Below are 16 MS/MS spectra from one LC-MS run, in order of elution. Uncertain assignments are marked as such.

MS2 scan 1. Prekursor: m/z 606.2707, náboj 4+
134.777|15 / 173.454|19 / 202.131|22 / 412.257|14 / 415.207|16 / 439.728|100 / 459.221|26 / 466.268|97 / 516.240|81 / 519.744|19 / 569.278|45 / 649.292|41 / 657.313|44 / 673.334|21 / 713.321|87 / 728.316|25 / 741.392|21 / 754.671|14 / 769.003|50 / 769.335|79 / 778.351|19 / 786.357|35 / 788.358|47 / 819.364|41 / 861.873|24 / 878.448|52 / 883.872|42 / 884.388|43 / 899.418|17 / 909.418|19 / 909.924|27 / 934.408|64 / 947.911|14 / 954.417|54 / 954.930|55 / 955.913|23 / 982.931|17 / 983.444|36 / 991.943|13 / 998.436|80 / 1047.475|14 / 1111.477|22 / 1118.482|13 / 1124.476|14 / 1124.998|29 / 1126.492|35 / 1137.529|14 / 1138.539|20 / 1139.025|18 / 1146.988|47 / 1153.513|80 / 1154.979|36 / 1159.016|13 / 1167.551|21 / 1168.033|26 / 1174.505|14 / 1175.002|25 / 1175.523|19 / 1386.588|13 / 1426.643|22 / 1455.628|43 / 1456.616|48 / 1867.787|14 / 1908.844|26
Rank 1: TDPQGKPHC(+57.02)VC(+57.02)QDPETC(+57.02)PPAK (99%)
Precursor error: +1.0 ppm | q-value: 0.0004 | Taxon: Mus musculus
Annotated peaks: {"412.257": "y4", "673.334": "y6", "202.131": "z2", "657.313": "z6", "786.357": "z7", "998.436": "z9", "1126.492": "z10", "954.417": "z16 2+", "982.931": "z17 2+", "769.003": "z20 3+", "459.221": "c4", "516.240": "c5", "741.392": "c7", "878.448": "c8", "439.728": "c8 2+", "519.744": "c9 2+", "569.278": "c10 2+", "649.292": "c11 2+", "713.321": "c12 2+", "819.364": "c14 2+", "883.872": "c15 2+", "1867.787": "c16", "934.408": "c16 2+", "1111.477": "c19 2+", "1146.988": "c20 2+", "1908.844": "z16+H", "769.335": "z20 3+ M+1"}

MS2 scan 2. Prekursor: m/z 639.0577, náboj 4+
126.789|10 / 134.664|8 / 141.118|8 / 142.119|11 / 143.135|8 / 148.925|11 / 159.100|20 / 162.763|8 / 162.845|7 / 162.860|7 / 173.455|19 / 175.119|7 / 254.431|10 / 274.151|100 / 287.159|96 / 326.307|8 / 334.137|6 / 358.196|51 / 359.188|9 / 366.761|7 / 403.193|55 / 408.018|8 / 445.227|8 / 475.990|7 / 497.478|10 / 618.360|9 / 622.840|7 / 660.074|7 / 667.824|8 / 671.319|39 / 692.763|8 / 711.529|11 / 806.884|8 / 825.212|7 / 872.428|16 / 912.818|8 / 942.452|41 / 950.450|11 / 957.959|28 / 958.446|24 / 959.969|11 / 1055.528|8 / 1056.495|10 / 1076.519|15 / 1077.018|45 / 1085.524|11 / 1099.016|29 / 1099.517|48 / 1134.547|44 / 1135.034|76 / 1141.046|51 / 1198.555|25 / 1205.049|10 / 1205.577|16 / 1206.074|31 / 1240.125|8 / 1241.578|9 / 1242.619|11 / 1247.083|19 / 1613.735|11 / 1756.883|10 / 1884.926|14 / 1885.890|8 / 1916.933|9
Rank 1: QQEAAQQAAATTASEHSREPSAAGR (90%)
Precursor error: +2.1 ppm | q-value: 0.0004 | Taxon: Mus musculus
Annotated peaks: {"175.119": "y1", "159.100": "z1", "287.159": "z3", "358.196": "z4", "445.227": "z5", "671.319": "z7", "1076.519": "z22 2+", "1141.046": "z23 2+", "274.151": "c2", "403.193": "c3", "872.428": "c8", "942.452": "c18 2+", "1099.016": "c21 2+", "1134.547": "c22 2+", "1198.555": "c24 2+", "1099.517": "c21 2+ M+1"}

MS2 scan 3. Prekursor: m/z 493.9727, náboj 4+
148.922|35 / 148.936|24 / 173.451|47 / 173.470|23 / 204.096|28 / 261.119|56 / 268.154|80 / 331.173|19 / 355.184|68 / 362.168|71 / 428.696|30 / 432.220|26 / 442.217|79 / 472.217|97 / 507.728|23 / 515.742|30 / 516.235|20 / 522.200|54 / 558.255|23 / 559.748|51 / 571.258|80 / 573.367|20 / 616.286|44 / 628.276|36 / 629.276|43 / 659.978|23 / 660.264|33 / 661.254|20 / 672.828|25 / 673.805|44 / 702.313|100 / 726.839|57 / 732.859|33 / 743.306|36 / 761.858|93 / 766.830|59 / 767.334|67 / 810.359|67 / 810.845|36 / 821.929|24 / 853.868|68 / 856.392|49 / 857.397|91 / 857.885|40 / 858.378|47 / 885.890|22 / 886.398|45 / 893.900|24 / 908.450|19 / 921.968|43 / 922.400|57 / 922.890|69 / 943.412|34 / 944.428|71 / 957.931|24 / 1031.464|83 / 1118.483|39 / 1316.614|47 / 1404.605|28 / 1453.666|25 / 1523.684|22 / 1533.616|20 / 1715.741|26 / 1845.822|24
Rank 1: ADGTC(+57.02)HVTTASLDGESSHK (99%)
Precursor error: +1.2 ppm | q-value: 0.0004
Annotated peaks: {"268.154": "z2", "355.184": "z3", "442.217": "z4", "571.258": "z5", "628.276": "z6", "743.306": "z7", "856.392": "z8", "428.696": "z8 2+", "943.412": "z9", "472.217": "z9 2+", "507.728": "z10 2+", "558.255": "z11 2+", "726.839": "z14 2+", "857.397": "z16 2+", "885.890": "z17 2+", "629.276": "z18 3+", "204.096": "c2", "261.119": "c3", "362.168": "c4", "522.200": "c5", "1031.464": "c10", "516.235": "c10 2+", "1118.483": "c11", "559.748": "c11 2+", "616.286": "c12 2+", "673.805": "c13 2+", "702.313": "c14 2+", "766.830": "c15 2+", "810.359": "c16 2+", "853.868": "c17 2+", "922.400": "c18 2+", "944.428": "z9+H", "767.334": "c15 2+ M+1", "886.398": "z17 2+ M+1"}

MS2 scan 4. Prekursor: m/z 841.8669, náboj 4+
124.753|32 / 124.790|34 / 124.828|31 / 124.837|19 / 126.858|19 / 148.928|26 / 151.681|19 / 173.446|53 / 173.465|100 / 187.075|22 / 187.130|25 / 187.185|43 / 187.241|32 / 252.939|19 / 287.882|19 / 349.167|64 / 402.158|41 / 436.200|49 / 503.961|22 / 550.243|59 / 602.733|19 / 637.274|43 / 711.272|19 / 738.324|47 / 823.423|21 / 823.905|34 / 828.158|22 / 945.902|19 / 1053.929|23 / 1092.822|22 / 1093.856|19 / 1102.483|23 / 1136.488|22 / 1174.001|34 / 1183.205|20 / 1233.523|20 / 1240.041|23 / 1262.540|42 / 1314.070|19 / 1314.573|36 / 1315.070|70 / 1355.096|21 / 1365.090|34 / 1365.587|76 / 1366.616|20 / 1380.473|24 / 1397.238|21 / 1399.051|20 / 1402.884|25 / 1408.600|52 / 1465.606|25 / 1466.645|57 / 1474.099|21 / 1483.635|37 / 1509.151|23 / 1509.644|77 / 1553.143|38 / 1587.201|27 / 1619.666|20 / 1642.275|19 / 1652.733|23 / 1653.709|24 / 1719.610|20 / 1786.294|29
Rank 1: SC(+57.02)HAVSQTQGEGDAADGEIGSRDGPQTSNSSMK (60%); or something else (40%)
Annotated peaks: {"349.167": "z3", "436.200": "z4", "550.243": "z5", "637.274": "z6", "738.324": "z7", "402.158": "c3", "1314.573": "c26 2+", "1365.090": "c27 2+", "1408.600": "c28 2+", "1509.151": "c30 2+", "1136.488": "z11+H", "1315.070": "c26 2+ M+1", "1365.587": "c27 2+ M+1", "1509.644": "c30 2+ M+1"}

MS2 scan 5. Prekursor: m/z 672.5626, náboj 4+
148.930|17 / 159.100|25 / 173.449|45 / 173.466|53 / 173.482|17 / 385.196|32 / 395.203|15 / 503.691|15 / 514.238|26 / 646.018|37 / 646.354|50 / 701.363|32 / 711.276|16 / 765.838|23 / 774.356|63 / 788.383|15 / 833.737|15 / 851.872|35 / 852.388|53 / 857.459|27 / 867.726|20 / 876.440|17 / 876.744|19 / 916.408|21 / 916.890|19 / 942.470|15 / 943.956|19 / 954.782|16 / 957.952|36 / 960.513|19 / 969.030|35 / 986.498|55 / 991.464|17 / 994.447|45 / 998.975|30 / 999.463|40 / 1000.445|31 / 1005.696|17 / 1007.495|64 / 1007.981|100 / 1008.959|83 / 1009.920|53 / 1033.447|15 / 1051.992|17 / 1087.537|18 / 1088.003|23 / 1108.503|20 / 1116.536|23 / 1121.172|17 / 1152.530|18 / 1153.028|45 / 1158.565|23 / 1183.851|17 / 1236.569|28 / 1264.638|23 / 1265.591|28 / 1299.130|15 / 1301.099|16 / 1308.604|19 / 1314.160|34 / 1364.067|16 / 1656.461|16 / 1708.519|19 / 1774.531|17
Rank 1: AEQQGGLRETATASTGDSHYPEEPR (90%)
Precursor error: -0.2 ppm | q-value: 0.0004 | Taxon: Mus musculus
Annotated peaks: {"159.100": "z1", "385.196": "z3", "514.238": "z4", "774.356": "z6", "765.838": "z14 2+", "851.872": "z16 2+", "916.408": "z17 2+", "994.447": "z18 2+", "701.363": "c7", "857.459": "c8", "986.498": "c9", "1087.537": "c10", "1158.565": "c11", "788.383": "c16 2+", "957.952": "c19 2+", "1088.003": "c21 2+", "1152.530": "c22 2+", "1265.591": "c24 2+", "1153.028": "c22 2+ M+1"}

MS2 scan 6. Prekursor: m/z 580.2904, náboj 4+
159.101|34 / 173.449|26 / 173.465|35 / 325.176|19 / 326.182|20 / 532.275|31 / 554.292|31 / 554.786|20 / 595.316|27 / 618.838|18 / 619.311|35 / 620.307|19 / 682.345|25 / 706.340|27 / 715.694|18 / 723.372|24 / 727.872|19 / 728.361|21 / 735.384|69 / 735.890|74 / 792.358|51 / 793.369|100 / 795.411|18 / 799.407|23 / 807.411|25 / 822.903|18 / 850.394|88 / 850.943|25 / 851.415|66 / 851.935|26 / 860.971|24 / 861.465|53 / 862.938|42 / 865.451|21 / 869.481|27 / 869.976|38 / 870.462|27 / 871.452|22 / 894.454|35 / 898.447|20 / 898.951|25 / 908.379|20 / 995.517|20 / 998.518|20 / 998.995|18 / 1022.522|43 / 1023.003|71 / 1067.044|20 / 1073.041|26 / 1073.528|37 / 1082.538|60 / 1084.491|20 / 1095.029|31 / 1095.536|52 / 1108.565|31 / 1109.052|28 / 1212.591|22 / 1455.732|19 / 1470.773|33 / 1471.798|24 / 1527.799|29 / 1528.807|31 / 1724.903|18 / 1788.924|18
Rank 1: SATSPASSSGAYKLEAAQAQAHGK (99%)
Precursor error: +1.1 ppm | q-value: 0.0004 | Taxon: Mus musculus
Annotated peaks: {"325.176": "z3", "595.316": "z6", "723.372": "z7", "865.451": "z9", "554.292": "z11 2+", "735.384": "z14 2+", "807.411": "z16 2+", "850.943": "z17 2+", "894.454": "z18 2+", "620.307": "z19 3+", "532.275": "c6", "619.311": "c7", "706.340": "c8", "793.369": "c9", "850.394": "c10", "1084.491": "c12", "1212.591": "c13", "727.872": "c15 2+", "862.938": "c18 2+", "898.447": "c19 2+", "1095.029": "c23 2+", "326.182": "z3+H", "795.411": "z8+H", "1470.773": "z14+H", "1527.799": "z15+H", "735.890": "z14 2+ M+1", "898.951": "c19 2+ M+1", "1095.536": "c23 2+ M+1", "1528.807": "z15+H M+1"}

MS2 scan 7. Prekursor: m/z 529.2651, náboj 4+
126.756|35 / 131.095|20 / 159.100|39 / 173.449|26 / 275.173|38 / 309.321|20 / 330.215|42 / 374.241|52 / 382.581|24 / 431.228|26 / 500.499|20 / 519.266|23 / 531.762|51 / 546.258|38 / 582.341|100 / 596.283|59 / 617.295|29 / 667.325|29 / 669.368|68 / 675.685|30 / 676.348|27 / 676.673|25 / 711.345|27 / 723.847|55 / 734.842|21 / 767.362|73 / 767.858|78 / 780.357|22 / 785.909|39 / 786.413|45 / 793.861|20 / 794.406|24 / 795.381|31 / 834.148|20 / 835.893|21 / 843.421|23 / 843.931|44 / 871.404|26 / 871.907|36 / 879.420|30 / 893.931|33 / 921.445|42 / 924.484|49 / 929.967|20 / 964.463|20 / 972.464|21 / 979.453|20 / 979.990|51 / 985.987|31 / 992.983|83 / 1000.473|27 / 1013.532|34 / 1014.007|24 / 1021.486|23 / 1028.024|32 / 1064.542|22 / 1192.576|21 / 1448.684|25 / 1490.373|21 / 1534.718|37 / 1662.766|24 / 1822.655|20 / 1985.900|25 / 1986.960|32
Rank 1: VASVAHSAPSEAPSC(+57.02)SPFGKK (99%)
Precursor error: +2.4 ppm | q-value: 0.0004 | Taxon: Mus musculus
Annotated peaks: {"131.095": "z1", "531.762": "z10 2+", "596.283": "z11 2+", "723.847": "z14 2+", "767.362": "z15 2+", "835.893": "z16 2+", "871.404": "z17 2+", "964.463": "z19 2+", "275.173": "c3", "374.241": "c4", "582.341": "c6", "669.368": "c7", "924.484": "c10", "734.842": "c15 2+", "992.983": "c20 2+", "1192.576": "z11+H", "1534.718": "z15+H", "767.858": "z15 2+ M+1", "871.907": "z17 2+ M+1"}

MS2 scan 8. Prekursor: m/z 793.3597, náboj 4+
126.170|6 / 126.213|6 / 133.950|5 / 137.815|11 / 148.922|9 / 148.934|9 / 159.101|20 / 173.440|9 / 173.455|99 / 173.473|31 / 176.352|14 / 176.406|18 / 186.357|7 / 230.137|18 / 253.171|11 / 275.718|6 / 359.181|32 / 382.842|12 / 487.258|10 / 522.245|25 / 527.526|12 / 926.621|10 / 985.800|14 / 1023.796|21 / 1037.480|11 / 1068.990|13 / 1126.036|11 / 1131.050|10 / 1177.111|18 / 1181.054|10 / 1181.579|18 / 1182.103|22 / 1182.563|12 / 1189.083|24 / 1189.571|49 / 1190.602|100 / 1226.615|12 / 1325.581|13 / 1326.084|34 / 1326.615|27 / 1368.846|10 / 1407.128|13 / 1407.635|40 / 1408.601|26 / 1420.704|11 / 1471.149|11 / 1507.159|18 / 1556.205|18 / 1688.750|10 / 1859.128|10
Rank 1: SESGVSSDRNFPNSTNSPRNPAMAEYEAR (60%); or something else (40%)
Annotated peaks: {"159.101": "z1", "230.137": "z2", "359.181": "z3", "522.245": "z4", "1325.581": "c25 2+", "1407.128": "c26 2+", "1507.159": "c28 2+", "1326.084": "c25 2+ M+1", "1407.635": "c26 2+ M+1"}

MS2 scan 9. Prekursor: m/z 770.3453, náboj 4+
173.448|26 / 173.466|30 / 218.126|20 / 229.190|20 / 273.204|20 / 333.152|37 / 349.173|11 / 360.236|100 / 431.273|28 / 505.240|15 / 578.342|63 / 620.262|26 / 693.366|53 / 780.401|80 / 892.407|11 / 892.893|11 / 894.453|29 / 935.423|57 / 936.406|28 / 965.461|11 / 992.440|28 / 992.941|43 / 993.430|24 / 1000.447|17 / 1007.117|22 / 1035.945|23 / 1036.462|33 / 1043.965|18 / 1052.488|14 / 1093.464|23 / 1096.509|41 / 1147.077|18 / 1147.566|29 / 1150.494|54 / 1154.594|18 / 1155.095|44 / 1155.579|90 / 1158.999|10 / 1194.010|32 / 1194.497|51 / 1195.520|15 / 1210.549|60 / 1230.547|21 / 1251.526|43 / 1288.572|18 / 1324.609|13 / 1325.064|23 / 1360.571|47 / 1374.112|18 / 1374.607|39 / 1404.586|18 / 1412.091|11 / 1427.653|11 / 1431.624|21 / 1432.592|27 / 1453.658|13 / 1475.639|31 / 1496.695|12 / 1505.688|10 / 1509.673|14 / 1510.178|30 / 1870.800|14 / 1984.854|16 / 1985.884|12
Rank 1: RVSAFDSNDSNSEDSSFLEAQRDATDSK (99%)
Precursor error: +2.4 ppm | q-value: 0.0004 | Taxon: Mus musculus
Annotated peaks: {"349.173": "y3", "218.126": "z2", "333.152": "z3", "505.240": "z5", "620.262": "z6", "935.423": "z17 2+", "992.440": "z18 2+", "1035.945": "z19 2+", "1093.464": "z20 2+", "1150.494": "z21 2+", "1194.010": "z22 2+", "1251.526": "z23 2+", "1325.064": "z24 2+", "1360.571": "z25 2+", "936.406": "z26 3+", "273.204": "c2", "360.236": "c3", "431.273": "c4", "578.342": "c5", "693.366": "c6", "780.401": "c7", "894.453": "c8", "1096.509": "c10", "1210.549": "c11", "1230.547": "c22 2+", "1374.112": "c25 2+", "1431.624": "c26 2+", "992.941": "z18 2+ M+1", "1374.607": "c25 2+ M+1"}

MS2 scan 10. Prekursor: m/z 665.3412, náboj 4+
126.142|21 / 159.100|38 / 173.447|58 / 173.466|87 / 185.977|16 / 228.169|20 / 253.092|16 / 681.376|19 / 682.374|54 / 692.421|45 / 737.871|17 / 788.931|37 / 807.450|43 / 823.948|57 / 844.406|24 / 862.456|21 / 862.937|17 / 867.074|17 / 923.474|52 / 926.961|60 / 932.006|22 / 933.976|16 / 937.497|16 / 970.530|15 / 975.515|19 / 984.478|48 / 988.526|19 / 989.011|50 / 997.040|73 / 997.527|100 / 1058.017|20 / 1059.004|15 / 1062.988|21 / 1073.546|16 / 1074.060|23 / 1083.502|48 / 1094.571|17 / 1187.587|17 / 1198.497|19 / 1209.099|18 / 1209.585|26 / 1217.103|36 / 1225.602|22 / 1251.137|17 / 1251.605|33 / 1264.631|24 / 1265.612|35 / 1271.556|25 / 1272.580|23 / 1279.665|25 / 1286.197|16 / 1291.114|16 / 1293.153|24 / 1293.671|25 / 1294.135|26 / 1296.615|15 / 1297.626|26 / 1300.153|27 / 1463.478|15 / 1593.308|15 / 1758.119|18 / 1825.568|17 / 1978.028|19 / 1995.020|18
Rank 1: LPVPC(+57.02)PNQC(+57.02)GVGTVAREDLPTHLK (90%)
Precursor error: -2.3 ppm | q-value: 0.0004 | Taxon: Mus musculus
Annotated peaks: {"692.421": "z6", "807.450": "z7", "682.374": "z12 2+", "788.931": "z15 2+", "228.169": "c2", "681.376": "c6", "923.474": "c8", "1083.502": "c9", "1296.615": "c12", "926.961": "c17 2+", "984.478": "c18 2+", "937.497": "z8+H"}

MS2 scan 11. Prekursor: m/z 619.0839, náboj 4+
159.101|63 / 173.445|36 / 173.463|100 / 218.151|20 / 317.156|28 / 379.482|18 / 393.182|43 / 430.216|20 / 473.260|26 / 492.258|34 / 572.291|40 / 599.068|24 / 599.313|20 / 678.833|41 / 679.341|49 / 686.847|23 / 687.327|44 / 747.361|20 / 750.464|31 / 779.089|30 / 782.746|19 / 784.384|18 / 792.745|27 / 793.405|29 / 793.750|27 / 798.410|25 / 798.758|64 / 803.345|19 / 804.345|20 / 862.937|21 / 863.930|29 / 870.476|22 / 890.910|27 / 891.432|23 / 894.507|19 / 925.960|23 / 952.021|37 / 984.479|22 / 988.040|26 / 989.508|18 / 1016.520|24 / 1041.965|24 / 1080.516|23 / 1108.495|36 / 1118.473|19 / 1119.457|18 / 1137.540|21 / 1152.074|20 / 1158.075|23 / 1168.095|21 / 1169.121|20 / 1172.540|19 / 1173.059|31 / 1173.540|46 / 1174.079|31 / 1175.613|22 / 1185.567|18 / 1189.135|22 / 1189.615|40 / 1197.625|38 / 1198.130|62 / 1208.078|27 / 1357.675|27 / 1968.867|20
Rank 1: LLAQAVHNVNLALRPC(+57.02)DAASPSR (90%)
Precursor error: +1.8 ppm | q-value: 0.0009 | Taxon: Mus musculus
Annotated peaks: {"159.101": "z1", "430.216": "z4", "572.291": "z6", "687.327": "z7", "862.937": "z16 2+", "1016.520": "z19 2+", "750.464": "c7", "894.507": "c16 2+", "952.021": "c17 2+"}

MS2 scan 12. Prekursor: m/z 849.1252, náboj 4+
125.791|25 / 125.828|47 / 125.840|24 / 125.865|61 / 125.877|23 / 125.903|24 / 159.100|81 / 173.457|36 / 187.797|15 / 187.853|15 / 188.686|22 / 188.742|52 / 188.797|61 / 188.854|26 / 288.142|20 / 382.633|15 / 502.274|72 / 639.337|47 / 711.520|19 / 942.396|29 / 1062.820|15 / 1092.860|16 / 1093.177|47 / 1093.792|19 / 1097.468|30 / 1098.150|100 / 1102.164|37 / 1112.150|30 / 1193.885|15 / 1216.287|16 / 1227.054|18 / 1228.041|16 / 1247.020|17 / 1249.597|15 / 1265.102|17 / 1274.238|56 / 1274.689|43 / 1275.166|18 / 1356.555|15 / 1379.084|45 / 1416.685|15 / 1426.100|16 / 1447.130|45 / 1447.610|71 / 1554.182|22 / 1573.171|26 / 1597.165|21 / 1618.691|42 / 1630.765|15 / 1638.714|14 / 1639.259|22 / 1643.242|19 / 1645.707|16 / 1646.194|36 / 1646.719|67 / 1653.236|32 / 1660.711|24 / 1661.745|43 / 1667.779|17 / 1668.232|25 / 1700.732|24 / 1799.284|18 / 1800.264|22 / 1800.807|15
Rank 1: SFSSDYTHLPEC(+57.02)QNPWDTDPPTYHTIER (60%); or something else (40%)
Annotated peaks: {"159.100": "z1", "288.142": "z2", "502.274": "z4", "639.337": "z5", "1227.054": "z20 2+", "1645.707": "z27 2+", "1097.468": "z27 3+", "942.396": "c8", "1447.130": "c24 2+", "1554.182": "c26 2+", "1618.691": "c27 2+"}

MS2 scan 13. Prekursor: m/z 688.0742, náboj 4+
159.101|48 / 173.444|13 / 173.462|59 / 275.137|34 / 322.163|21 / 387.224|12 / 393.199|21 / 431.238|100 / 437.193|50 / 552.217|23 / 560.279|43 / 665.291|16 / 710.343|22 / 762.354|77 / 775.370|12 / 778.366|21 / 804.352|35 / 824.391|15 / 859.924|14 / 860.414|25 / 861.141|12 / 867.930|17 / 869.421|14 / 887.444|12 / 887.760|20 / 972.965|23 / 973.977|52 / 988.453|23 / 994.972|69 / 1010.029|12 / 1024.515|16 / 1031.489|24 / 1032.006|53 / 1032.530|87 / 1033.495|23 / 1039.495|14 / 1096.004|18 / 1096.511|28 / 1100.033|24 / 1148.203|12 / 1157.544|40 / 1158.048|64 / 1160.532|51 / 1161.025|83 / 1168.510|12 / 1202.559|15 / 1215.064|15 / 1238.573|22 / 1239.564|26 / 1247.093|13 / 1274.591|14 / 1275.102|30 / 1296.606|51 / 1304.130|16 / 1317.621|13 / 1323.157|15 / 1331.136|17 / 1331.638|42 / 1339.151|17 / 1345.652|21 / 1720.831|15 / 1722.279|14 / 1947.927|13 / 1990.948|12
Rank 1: EGAREEDLDAVEAQIGC(+57.02)KLPDDYR (99%)
Precursor error: +0.6 ppm | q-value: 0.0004 | Taxon: Mus musculus
Annotated peaks: {"665.291": "y5", "159.101": "z1", "322.163": "z2", "437.193": "z3", "552.217": "z4", "762.354": "z6", "710.343": "z12 2+", "824.391": "z14 2+", "859.924": "z15 2+", "973.977": "z17 2+", "1031.489": "z18 2+", "1096.004": "z19 2+", "1160.532": "z20 2+", "1238.573": "z21 2+", "275.137": "c3", "431.238": "c4", "560.279": "c5", "804.352": "c7", "1202.559": "c11", "994.972": "c18 2+", "1100.033": "c20 2+", "1157.544": "c21 2+", "1215.064": "c22 2+", "1296.606": "c23 2+", "1096.511": "z19 2+ M+1", "1158.048": "c21 2+ M+1", "1161.025": "z20 2+ M+1"}

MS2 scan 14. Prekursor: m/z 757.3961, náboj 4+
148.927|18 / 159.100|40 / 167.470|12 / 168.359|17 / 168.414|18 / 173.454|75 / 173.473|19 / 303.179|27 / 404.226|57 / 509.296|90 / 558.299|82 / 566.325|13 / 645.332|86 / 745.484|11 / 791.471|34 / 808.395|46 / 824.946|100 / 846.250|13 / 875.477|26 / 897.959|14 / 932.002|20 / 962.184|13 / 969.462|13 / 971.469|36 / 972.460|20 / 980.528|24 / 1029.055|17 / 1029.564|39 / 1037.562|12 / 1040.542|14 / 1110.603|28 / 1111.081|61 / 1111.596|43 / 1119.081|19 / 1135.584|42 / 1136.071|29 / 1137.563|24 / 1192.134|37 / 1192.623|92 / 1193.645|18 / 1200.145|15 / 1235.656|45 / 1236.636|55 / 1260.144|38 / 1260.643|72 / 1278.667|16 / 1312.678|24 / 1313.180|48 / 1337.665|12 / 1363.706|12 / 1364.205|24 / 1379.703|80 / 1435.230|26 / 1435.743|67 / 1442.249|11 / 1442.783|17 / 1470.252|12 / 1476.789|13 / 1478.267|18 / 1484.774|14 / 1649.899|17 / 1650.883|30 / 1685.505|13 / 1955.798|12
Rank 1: ERTGPSYYLPPTFPVASVPC(+57.02)KPGGPVPR (90%)
Precursor error: +2.3 ppm | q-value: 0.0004 | Taxon: Mus musculus
Annotated peaks: {"159.100": "z1", "509.296": "z5", "566.325": "z6", "791.471": "z8", "824.946": "z16 2+", "875.477": "z17 2+", "1029.055": "z20 2+", "1110.603": "z21 2+", "1192.134": "z22 2+", "1235.656": "z23 2+", "1312.678": "z25 2+", "303.179": "c2", "404.226": "c3", "558.299": "c5", "645.332": "c6", "808.395": "c7", "971.469": "c8", "1278.667": "c11", "1379.703": "c12", "1119.081": "c20 2+", "1260.144": "c23 2+", "1435.230": "c27 2+", "1649.899": "z16+H", "1029.564": "z20 2+ M+1", "1260.643": "c23 2+ M+1", "1313.180": "z25 2+ M+1", "1435.743": "c27 2+ M+1"}

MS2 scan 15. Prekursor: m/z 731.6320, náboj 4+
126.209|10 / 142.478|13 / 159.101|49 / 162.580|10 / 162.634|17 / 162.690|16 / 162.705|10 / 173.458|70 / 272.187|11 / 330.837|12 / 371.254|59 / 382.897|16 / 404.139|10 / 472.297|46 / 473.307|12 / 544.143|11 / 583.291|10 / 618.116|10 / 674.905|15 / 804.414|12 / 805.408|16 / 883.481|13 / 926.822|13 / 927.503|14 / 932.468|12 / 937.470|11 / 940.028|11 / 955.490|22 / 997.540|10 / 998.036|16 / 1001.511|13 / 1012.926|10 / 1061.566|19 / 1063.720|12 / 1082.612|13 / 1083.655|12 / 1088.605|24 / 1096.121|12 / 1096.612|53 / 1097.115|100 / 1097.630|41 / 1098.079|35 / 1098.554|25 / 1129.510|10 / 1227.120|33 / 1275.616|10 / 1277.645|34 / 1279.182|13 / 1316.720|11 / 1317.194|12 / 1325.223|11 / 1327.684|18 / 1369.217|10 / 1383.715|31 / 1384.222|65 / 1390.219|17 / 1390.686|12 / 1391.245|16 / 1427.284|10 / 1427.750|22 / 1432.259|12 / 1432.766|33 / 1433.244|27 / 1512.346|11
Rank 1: EFVPWQQDLDDSVKPAQQARPTVIR (90%)
Precursor error: +0.0 ppm | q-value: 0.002 | Taxon: Mus musculus
Annotated peaks: {"159.101": "z1", "272.187": "z2", "371.254": "z3", "472.297": "z4", "674.905": "z12 2+", "926.822": "z24 3+", "804.414": "c6", "932.468": "c7", "1275.616": "c10", "1227.120": "c21 2+", "1277.645": "c22 2+", "1383.715": "c24 2+", "1384.222": "c24 2+ M+1"}

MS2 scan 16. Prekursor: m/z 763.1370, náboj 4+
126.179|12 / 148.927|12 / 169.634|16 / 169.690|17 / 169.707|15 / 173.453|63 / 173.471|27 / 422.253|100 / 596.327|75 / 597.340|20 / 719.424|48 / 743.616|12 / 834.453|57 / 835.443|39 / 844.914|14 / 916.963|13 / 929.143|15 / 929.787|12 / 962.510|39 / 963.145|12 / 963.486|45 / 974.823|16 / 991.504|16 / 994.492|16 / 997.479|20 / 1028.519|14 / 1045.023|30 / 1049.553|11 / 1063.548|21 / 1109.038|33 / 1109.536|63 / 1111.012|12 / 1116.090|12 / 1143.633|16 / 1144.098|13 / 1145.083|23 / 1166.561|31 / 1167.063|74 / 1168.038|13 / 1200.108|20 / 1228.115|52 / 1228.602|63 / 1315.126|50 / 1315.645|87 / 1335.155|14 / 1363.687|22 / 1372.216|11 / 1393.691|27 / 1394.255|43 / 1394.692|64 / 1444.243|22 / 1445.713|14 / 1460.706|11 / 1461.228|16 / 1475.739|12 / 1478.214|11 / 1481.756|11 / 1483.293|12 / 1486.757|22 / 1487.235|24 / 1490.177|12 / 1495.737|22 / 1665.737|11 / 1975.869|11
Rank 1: FTRTPVDQTGVSGGVASFIC(+57.02)QATGDPRPK (90%)
Precursor error: +3.3 ppm | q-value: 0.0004 | Taxon: Mus musculus
Annotated peaks: {"596.327": "z5", "1460.706": "z13", "994.492": "z20 2+", "1045.023": "z21 2+", "1109.038": "z22 2+", "1166.561": "z23 2+", "1315.126": "z26 2+", "929.143": "z27 3+", "422.253": "c3", "719.424": "c6", "834.453": "c7", "962.510": "c8", "1063.548": "c9", "1363.687": "c13", "1228.115": "c24 2+", "597.340": "z5+H", "1109.536": "z22 2+ M+1", "1167.063": "z23 2+ M+1"}

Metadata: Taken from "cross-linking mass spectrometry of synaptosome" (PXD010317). Sampled organism(s): Mus musculus. Sample details: run type: fraction series; strain: C57BL/6; material: cerebellum; extract: synaptosome fraction; treatment: DSSO cross-linking; fraction: SCX fraction 17. The enzyme used for digestion was trypsin. For these measurements the instrument was LTQ Orbitrap Elite and fragmentation was done by ETD.